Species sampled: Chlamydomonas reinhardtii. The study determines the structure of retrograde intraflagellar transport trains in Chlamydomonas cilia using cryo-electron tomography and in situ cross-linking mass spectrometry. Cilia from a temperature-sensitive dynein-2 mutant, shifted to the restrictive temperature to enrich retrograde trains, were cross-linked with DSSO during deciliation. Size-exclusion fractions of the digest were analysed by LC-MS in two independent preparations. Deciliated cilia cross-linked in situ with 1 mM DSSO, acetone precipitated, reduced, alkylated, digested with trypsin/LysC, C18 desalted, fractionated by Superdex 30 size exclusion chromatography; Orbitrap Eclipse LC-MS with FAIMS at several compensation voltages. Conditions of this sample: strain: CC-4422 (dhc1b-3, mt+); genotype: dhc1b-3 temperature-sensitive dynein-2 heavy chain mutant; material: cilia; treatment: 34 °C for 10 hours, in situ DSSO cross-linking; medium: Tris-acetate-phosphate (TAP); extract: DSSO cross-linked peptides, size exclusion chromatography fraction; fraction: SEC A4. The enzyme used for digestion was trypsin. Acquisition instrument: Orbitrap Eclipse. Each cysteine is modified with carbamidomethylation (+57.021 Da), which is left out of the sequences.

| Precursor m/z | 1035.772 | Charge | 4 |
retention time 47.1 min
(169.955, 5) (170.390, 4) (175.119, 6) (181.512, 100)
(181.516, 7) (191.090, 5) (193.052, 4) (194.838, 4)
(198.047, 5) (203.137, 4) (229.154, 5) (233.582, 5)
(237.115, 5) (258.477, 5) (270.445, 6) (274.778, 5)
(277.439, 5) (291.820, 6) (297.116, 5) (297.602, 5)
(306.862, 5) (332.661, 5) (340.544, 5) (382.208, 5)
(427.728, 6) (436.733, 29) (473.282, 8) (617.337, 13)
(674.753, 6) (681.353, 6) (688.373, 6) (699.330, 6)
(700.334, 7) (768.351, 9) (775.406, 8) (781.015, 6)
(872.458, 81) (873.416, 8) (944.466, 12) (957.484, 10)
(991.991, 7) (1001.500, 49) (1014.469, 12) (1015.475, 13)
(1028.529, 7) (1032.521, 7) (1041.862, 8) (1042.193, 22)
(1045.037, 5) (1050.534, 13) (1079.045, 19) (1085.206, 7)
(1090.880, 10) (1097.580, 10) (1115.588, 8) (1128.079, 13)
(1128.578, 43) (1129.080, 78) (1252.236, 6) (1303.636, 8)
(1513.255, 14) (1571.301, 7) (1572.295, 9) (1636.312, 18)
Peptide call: ASM[Oxidation]LDIFRPSHLLDTAQSVGVPGLNTTDSVEPSAGSGLQR
How sure: uncertain, 60%
Observed mass: 4139.059 Da
Annotated peaks: {"y1": 175.119, "PGLN internal": 382.208, "y9-18(2+)": 427.728, "y9(2+)": 436.733, "y4": 473.282, "y6": 617.337, "y7": 688.373, "y8": 775.406, "y9": 872.458, "b18-17(2+)": 991.991, "y10": 1001.500, "b21(2+)": 1128.079}